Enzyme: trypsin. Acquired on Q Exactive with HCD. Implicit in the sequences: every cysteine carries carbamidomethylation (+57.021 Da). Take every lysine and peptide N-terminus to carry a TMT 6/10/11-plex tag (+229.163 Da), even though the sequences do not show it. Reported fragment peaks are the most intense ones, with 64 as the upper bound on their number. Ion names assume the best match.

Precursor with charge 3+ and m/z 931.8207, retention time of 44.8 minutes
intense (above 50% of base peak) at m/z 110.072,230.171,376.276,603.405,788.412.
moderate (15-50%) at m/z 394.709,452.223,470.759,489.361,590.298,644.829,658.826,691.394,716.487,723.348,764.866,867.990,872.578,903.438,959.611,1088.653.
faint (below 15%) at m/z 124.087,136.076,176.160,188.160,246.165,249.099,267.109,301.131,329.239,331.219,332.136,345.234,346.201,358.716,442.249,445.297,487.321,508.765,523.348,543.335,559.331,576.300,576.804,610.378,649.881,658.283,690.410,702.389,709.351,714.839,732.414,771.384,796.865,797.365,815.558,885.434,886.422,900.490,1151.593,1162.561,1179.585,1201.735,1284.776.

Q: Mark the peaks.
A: 376.276 -> y1, 489.361 -> y2, 603.405 -> y3, 716.487 -> y4, 815.558 -> y5, 872.578 -> y6, 959.611 -> y7, 1088.653 -> y8, 1201.735 -> y9, 331.219 -> b1, 487.321 -> b2, 788.412 -> b5, 394.709 -> b5²⁺, 903.438 -> b6, 452.223 -> b6²⁺, 508.765 -> b7²⁺, 1179.585 -> b8, 590.298 -> b8²⁺, 658.826 -> b9²⁺, 723.348 -> b10²⁺, 796.865 -> b11²⁺, 1284.776 -> y10-CH4SO, 771.384 -> b5-NH3, 885.434 -> b6-H2O, 1162.561 -> b8-NH3, 714.839 -> b10-NH3²⁺, 1151.593 -> a8, 249.099 -> internal HE-H2O, 267.109 -> internal HE, 301.131 -> internal YH, 110.072 -> immonium H, 136.076 -> immonium Y, 230.171 -> whole tag, 797.365 -> b11²⁺+i

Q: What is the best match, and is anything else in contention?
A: TREGN[+0.9840]DLYHEM[+15.9949]IESGVINLK
Estimated probability: 99%
Alternative assignments: nothing close

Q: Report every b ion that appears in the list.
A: b1, b2, b5, b6, b7, b8, b9, b10 and b11.

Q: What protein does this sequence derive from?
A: ATP synthase F(1) complex catalytic subunit beta, mitochondrial (Atp5f1b, P56480), residues 240 to 259.

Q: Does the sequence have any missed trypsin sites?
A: 1 (after R2).